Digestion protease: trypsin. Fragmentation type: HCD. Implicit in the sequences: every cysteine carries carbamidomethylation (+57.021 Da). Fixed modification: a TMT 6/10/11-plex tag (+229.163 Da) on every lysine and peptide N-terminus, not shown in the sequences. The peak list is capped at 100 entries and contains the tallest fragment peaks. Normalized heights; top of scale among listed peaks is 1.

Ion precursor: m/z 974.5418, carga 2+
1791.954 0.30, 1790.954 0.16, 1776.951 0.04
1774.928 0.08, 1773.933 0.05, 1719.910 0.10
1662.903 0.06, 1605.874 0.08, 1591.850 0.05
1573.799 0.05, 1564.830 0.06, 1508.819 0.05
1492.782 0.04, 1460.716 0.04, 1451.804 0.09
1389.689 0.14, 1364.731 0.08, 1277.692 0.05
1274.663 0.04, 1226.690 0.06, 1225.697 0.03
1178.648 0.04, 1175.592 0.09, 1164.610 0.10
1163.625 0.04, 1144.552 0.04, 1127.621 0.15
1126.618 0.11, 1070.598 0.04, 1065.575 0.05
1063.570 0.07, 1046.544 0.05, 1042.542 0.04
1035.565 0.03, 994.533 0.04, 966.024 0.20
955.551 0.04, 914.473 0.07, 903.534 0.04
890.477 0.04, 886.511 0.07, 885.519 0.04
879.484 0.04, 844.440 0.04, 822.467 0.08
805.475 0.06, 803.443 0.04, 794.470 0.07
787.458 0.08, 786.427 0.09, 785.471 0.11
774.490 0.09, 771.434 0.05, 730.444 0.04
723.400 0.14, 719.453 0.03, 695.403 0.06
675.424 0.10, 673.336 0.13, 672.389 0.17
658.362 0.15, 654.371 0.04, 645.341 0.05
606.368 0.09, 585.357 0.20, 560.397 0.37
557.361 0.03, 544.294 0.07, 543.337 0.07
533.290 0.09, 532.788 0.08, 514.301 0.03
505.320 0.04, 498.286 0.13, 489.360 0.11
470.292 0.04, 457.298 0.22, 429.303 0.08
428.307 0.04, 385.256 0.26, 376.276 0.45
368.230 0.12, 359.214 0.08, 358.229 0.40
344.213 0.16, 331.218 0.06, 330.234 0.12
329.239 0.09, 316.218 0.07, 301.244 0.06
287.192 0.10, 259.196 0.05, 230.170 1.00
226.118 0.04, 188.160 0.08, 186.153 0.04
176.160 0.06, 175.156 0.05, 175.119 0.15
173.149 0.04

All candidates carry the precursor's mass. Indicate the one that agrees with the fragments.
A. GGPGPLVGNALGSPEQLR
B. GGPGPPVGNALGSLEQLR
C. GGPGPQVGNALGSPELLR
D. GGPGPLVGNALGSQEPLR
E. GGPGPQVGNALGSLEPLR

E - GGPGPQVGNALGSLEPLR.

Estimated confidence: confident
Annotated peaks:
175.119: y1
385.256: y3
514.301: y4
771.434: y7
955.551: y9
1126.618: y11
1225.697: y12
287.192: b1
344.213: b2
498.286: b4
723.400: b6
822.467: b7
879.484: b8
368.230: y3-NH3
1046.544: b10-H2O
259.196: a1
316.218: a2
470.292: a4
695.403: a6
794.470: a7
966.024: parent-NH3(2+)
230.170: intact tag
1127.621: y11+i
Probable second peptide in the scan: QVQSLTCEVDALK/2 at m/z 975.04, with y1 376.276, b2 457.298, y2 489.360, y3 560.397, b3 585.357, b4 672.389, y4 675.424, y5 774.490, b5 785.471, y6 903.534, y7 1063.570, y8 1164.610, b8 1175.592, b9 1274.663, y9 1277.692, y10 1364.731, b10 1389.689, b11 1460.716, y11 1492.782, b12 1573.799, y12 1591.850